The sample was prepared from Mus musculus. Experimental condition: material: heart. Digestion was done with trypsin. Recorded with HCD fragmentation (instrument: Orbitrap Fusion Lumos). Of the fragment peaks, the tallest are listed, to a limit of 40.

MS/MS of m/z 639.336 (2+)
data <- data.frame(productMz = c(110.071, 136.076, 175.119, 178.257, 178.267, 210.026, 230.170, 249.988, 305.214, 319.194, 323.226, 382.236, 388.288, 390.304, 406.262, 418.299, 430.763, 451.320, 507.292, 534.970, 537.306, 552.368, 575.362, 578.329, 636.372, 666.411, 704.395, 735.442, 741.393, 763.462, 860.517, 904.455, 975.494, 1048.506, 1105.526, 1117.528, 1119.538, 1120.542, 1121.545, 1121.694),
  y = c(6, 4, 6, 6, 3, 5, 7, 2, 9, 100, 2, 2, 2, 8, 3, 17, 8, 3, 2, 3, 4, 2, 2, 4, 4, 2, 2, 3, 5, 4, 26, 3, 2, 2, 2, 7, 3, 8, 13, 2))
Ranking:
1. (tmtpro)-AMAYYAQR (0.90)
Mods: a TMTpro tag on the N-terminus | Intensity explained: 12% | Cleavages seen: 6 of 7 | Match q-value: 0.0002 | Source protein: Hormone-sensitive lipase (Lipe, P54310) | Location: 123-130 | Residues the ladder does not order: A1-M2
Explained peaks:
* 305.214 = cleaved tag
* 175.119 = y1
* 741.393 = b4
* 136.076 = imm Y
* 578.329 = b3
* 904.455 = b5
* 507.292 = b2
* 975.494 = b6